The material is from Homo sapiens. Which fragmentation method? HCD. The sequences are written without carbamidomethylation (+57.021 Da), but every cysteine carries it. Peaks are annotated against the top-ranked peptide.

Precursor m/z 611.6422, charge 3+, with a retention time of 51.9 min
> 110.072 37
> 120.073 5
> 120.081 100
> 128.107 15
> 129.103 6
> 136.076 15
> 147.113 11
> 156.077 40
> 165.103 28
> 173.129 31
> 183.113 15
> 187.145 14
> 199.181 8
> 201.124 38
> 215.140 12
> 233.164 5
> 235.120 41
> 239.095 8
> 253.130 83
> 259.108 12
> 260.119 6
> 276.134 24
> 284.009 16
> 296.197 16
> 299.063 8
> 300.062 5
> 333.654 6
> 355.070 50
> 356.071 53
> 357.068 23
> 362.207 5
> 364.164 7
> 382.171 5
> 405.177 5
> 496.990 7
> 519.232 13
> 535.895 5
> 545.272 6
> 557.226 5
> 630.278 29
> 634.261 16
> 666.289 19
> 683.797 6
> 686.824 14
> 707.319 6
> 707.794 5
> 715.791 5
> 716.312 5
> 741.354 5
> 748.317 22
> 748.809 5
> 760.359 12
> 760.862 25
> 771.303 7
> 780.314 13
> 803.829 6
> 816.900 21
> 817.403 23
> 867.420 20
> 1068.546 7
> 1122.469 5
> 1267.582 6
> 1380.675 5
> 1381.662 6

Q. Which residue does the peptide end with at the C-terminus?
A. H, that is, histidine.

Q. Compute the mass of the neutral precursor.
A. 1831.905 Da; that is (m/z − 1.00728) times 3.

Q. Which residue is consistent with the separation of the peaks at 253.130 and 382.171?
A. The peaks are 129.041 apart, matching glutamate (E) with residue mass 129.043.

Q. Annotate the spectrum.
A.
| m/z | ion |
|---|---|
| 156.077 | y1+ +H |
| 253.130 | y2+ +P |
| 382.171 | y3+ +E |
| 519.232 | y4+ +H |
| 260.119 | y4++ |
| 333.654 | y5++ +F |
| 630.278 | y10++ |
| 686.824 | y11++ +L |
| 760.359 | y12++ +F |
| 816.900 | y13++ +L |
| 867.420 | y14++ +T |
| 201.124 | b2+ +VT |
| 1068.546 | b9+ |
| 235.120 | y2-H2O+ |
| 364.164 | y3-H2O+ |
| 183.113 | b2-H2O+ |
| 296.197 | b3-H2O+ |
| 173.129 | a2+ |
| 187.145 | internal TL-CO |
| 215.140 | internal TL |
| 362.207 | internal TLF |
| 110.072 | Imm-H |
| 120.081 | Imm-F |
| 817.403 | y13++ iso1 |

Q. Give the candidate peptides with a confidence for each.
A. VTLFLHNNEVFHEPH
Estimated probability: 99%
Close rivals: -